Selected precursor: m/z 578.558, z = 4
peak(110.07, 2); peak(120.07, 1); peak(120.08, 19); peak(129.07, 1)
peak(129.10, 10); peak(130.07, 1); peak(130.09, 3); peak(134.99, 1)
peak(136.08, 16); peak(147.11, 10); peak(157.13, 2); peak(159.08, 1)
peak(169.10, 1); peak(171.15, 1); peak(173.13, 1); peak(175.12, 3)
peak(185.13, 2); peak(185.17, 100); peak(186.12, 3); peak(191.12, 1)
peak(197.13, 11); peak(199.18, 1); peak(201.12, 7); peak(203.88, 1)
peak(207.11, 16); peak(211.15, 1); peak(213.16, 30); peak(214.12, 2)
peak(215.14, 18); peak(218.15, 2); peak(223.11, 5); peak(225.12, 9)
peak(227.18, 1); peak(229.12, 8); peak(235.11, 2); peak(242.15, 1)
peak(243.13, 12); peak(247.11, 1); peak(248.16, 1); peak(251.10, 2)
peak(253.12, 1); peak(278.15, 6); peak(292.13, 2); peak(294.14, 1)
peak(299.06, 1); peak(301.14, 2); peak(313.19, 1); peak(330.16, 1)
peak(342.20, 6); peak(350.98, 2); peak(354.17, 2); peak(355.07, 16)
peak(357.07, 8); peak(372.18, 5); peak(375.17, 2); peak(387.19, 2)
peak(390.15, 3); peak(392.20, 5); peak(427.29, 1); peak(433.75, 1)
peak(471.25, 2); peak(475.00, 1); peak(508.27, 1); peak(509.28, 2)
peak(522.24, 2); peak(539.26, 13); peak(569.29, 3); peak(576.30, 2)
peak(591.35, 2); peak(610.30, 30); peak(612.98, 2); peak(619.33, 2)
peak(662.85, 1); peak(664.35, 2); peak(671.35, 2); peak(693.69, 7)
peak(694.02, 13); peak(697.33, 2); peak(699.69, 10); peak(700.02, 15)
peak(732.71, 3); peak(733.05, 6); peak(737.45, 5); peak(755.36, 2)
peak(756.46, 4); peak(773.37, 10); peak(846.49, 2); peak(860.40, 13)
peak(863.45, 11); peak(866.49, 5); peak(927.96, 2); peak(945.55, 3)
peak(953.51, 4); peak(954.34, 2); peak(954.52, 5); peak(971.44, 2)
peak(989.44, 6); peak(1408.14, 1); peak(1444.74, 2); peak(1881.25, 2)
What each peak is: 147.11 [y1]; 278.15 [y2]; 392.20 [y3]; 539.26 [y4]; 610.30 [y5]; 773.37 [y6]; 387.19 [y6++]; 860.40 [y7]; 989.44 [y8]; 129.10 [y1-H2O]; 130.09 [y1-NH3]; 375.17 [y3-NH3]; 522.24 [y4-NH3]; 971.44 [y8-H2O]; 330.16 [LES internal]; 120.08 [imm F]; 136.08 [imm Y]
What it could be:
- VQREKIAAKNALESYAFNMK (very likely, 90%)
Modified residues: none
Elemental formula: C102H167N29O30S
Monoisotopic mass: 2310.2154 Da
Bonds covered: 8 of 19
Taxon: Homo sapiens
Observed mass: 2310.203 Da
Order taken from the database: V1-L12

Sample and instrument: Source species: Homo sapiens. Fragmentation was carried out by HCD.